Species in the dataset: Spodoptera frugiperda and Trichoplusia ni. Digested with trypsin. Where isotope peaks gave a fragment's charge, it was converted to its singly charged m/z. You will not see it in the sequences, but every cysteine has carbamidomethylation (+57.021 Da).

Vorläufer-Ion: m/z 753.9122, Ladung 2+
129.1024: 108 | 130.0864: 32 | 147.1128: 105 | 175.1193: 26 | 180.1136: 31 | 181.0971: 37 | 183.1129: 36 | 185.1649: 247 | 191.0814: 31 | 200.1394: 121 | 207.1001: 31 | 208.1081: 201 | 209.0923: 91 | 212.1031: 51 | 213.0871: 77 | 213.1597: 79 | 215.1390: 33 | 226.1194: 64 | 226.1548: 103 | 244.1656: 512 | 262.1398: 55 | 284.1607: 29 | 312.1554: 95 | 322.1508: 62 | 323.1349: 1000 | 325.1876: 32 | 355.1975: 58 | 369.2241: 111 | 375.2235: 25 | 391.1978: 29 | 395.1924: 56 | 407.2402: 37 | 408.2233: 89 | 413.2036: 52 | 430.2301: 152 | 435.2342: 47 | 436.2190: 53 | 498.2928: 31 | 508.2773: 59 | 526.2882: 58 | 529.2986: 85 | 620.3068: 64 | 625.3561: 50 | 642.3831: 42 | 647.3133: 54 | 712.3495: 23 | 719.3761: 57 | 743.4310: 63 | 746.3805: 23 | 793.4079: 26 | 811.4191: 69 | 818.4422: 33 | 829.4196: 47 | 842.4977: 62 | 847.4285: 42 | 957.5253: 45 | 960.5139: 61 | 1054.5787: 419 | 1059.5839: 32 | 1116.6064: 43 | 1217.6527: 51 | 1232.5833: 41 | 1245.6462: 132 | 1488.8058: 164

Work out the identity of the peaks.
129.10  y1-H2O
130.09  y1-NH3
147.11  y1
185.16  internal LV-CO
208.11  b2-H2O
209.09  b2-NH3
212.10  internal PN
213.09  internal PD
213.16  internal LV
215.14  internal TL
226.12  b2
226.15  y2-H2O
244.17  y2
312.16  internal PDV
322.15  b3-H2O
323.13  b3-NH3
325.19  internal PNL
355.20  y3-H2O
413.20  y4-NH3
430.23  y4
435.23  b4-H2O
436.22  b4-NH3
526.29  internal PDVTL
529.30  y5
625.36  y6-NH3
642.38  y6
647.31  b6-H2O
743.43  y7
746.38  b7-H2O
842.50  y8
847.43  b8-H2O
957.53  y9
960.51  b9-H2O
1054.58  y10
1059.58  b10-H2O
1116.61  b11-H2O
1245.65  b12-H2O

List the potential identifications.
QPNLPDVTLVGEPK
Confidence: confident

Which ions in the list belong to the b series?
b2.

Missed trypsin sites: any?
None were missed.